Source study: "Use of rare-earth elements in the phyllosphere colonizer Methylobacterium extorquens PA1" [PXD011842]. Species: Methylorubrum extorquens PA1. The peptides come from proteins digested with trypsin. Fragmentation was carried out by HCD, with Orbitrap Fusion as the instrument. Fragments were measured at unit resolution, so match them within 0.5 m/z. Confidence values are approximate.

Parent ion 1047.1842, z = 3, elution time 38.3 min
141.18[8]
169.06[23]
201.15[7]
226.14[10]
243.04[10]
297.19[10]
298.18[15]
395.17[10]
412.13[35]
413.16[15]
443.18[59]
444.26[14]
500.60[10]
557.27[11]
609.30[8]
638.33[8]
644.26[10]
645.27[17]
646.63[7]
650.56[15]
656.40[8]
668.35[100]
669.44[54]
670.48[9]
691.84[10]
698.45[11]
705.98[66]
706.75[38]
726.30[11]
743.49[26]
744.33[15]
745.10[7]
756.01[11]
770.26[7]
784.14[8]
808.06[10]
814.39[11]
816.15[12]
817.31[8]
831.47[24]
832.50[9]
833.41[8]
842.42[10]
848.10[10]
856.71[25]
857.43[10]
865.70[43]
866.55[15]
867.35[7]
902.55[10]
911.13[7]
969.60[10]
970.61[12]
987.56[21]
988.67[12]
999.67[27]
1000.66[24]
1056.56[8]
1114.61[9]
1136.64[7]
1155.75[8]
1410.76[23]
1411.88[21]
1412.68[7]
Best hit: EVTTGSVNKAPSSNSGNVPAENPAYPQPAQK
Confidence: 90%
Calculated monoisotopic mass: 3138.5218 Da | Neutral mass: 3138.531 Da
Peaks accounted for: 201.15 a2+; 443.18 y4+; 444.26 y4+ isotope; 557.27 b6-H2O+ or y10++; 656.40 b7-H2O+; 668.35 y6+; 669.44 y6+ isotope; 705.98 y13++; 770.26 b8-H2O+; 814.39 y7-NH3+; 816.15 b17++; 831.47 y7+; 832.50 y7+ isotope; 865.70 b18++; 902.55 y8+; 969.60 b10-H2O+; 970.61 b10-NH3+; 987.56 b10+; 988.67 b10+ isotope; 999.67 y9+; 1056.56 a11+; 1410.76 y13+; 1411.88 y13+ isotope